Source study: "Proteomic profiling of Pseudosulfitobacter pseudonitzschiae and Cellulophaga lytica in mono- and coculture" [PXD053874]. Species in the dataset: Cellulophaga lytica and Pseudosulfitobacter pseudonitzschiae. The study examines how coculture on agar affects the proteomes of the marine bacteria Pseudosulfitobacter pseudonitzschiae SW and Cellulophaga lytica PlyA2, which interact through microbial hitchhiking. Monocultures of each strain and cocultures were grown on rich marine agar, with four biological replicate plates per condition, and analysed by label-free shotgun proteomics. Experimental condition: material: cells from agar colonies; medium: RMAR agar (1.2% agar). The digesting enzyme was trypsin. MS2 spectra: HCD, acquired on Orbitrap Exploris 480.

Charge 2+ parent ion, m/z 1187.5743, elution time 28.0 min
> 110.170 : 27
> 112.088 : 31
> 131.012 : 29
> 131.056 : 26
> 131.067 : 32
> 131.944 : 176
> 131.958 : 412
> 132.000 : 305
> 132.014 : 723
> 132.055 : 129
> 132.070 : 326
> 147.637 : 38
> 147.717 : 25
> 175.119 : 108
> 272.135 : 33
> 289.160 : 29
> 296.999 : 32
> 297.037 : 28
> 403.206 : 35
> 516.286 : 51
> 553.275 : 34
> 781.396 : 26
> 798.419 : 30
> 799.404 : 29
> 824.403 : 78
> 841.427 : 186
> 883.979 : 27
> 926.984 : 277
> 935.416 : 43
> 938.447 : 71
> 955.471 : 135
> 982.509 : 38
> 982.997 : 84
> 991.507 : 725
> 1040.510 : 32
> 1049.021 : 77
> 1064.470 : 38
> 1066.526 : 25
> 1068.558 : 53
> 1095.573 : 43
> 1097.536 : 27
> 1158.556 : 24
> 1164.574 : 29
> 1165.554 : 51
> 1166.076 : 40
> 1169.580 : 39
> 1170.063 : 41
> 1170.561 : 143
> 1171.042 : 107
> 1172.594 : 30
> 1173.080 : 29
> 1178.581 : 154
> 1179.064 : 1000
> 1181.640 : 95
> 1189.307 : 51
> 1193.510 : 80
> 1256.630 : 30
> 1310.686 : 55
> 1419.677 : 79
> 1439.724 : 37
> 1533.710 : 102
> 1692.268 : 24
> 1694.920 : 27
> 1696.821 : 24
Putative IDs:
1) YNDESGLREELINPNNLNNR 0.99
Molecular formula: C98H156N32O37
Calculated mass: 2373.1309 Da
Precursor mass error: +1.3 ppm
Intensity explained: 55%
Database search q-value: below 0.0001
Protein match: TonB-dependent receptor plug (Celly_2429, F0RHI0)
Position in protein: 568-587
Taxon: Cellulophaga lytica
Precursor neutral mass: 2373.134 Da
Residues the ladder does not order: Y1-N2, S5-L7, P14-N16
Peak labels:
- 175.119: y(1)
- 289.160: y(2)
- 403.206: y(3)
- 516.286: y(4)
- 841.427: y(7)
- 955.471: y(8)
- 1068.558: y(9)
- 1181.640: y(10)
- 1310.686: y(11)
- 1439.724: y(12)
- 798.419: y(13)++
- 926.984: y(16)++
- 991.507: y(17)++
- 1049.021: y(18)++
- 935.416: b(8)
- 1064.470: b(9)
- 1193.510: b(10)
- 1419.677: b(12)
- 1533.710: b(13)
- 272.135: y(2)-NH3
- 824.403: y(7)-NH3
- 938.447: y(8)-NH3
- 982.509: y(17)-H2O++
- 982.997: y(17)-NH3++
- 1040.510: y(18)-NH3++
- 1097.536: y(19)-NH3++
- 1178.581: precursor-H2O++
- 1179.064: precursor-NH3++
- 553.275: internal-PNNLN
- 112.088: imm R-NH3